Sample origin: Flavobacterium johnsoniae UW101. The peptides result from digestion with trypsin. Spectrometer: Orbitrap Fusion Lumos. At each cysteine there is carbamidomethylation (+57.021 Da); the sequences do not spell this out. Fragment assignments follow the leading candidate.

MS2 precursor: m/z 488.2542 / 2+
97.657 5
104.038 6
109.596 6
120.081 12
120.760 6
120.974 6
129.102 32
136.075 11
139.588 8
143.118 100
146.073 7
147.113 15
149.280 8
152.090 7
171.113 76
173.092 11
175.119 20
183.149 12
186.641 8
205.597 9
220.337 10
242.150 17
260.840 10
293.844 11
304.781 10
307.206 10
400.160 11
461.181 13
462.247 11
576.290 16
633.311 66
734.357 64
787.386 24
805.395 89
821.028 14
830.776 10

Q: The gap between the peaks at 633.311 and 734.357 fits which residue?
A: A difference of 101.046 is observed; it matches threonine (T), residue mass 101.048.

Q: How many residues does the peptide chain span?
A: 9 amino acid residues.

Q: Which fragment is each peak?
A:
y(1)+	175.119
y(3)+	462.247
y(4)+	576.290
y(5)+	633.311
y(6)+	734.357
y(7)+	805.395
b(2)+	171.113
b(3)+	242.150
y(7)-H2O+	787.386
a(2)+	143.118
internal AT	173.092

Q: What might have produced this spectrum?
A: GLATGNWTR (0.99)

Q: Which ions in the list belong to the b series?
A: b2 and b3.

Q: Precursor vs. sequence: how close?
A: Referenced to the computed m/z of 488.2540, the error is +0.5 ppm.

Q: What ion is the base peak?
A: At m/z 143.118 the ion is a(2)+, which denotes the first 2 residues (GL), charge 1+, minus CO.

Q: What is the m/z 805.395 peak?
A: m/z 805.395 is y(7)+: the last 7 residues (ATGNWTR), charge 1+.